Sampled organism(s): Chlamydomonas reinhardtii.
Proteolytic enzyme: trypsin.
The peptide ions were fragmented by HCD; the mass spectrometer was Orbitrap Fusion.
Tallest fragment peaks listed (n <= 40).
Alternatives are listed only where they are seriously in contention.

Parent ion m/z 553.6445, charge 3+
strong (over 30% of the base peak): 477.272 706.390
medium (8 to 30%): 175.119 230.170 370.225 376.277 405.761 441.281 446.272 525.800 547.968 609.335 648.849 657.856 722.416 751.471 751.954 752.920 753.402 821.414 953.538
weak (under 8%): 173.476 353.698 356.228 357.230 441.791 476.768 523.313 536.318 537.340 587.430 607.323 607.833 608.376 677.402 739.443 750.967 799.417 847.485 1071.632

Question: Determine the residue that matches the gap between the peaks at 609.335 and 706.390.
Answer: It works out to 97.055, which fits proline (P) (residue mass 97.053).

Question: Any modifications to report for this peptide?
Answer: Yes, it carries a TMT 6/10/11-plex tag on the N-terminus.

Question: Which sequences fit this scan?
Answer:
1) (+229.16)-RPAANVDPYTVAR, probability 99%

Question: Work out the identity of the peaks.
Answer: 175.119 y1, 230.170 intact tag, 353.698 y6(2+), 370.225 b5(2+), 446.272 y4, 477.272 b7(2+), 525.800 b8(2+), 537.340 b3-17, 547.968 prec-17(3+), 608.376 b4-17, 609.335 y5, 648.849 b10-18(2+), 657.856 b10(2+), 706.390 y6, 722.416 b5-17, 739.443 b5, 821.414 y7, 953.538 b7

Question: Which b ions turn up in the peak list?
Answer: b5, b7, b8 and b10.

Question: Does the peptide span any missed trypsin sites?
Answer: Zero.

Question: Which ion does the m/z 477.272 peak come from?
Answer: What appears at m/z 477.272 is b7(2+), namely the first 7 residues (RPAANVD), charge 2+.

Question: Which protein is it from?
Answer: Glutamine synthetase, chloroplastic (GLN2, Q42689), residues 359 to 371; the same sequence is also encoded elsewhere (other genes: 2).